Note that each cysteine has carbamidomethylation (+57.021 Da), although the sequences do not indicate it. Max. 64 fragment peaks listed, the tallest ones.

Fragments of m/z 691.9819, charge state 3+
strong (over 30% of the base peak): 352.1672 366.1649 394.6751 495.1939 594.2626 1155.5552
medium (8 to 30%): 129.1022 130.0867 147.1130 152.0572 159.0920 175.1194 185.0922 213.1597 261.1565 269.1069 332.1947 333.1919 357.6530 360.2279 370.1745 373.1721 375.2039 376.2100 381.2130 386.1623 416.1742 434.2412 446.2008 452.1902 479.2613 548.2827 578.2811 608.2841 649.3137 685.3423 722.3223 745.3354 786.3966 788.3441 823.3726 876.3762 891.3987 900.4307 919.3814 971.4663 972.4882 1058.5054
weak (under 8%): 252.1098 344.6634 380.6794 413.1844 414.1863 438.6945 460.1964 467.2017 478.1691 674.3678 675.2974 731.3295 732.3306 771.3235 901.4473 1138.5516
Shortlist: {"[+43.0058]-GQHEVHGMPSANTHNTWK": "99%"}
Mods: carbamylation on the N-terminus; Elemental formula: C87H128N30O28S; Precursor error: +0.2 ppm; Cleavages seen: 14 of 17; From protein: Stromal cell-derived factor 2-like protein 1 (SDF2L1, Q9HCN8); Protein positions: 184-201; Species: Homo sapiens; Order not fixed by the main ion series: G1-E4
Peak annotations:
* 129.1022 = y1-H2O
* 130.0867 = y1-NH3
* 147.1130 = y1
* 159.0920 = Imm-W
* 185.0922 = internal PS
* 252.1098 = internal HN
* 333.1919 = y2
* 357.6530 = b6-NH3++
* 366.1649 = b6++
* 370.1745 = internal PSAN
* 386.1623 = b7-NH3++
* 394.6751 = b7++
* 434.2412 = y3
* 460.1964 = b8++
* 467.2017 = a4
* 478.1691 = b4-NH3
* 495.1939 = b4
* 548.2827 = y4
* 578.2811 = y10++
* 594.2626 = b5
* 685.3423 = y5
* 731.3295 = b6
* 732.3306 = y13-NH3++
* 771.3235 = b7-NH3
* 786.3966 = y6
* 788.3441 = b7
* 900.4307 = y7
* 919.3814 = b8
* 971.4663 = y8
* 1058.5054 = y9
* 1155.5552 = y10

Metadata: The biological material was derived from Homo sapiens. The digesting enzyme was trypsin. Frag. method: HCD.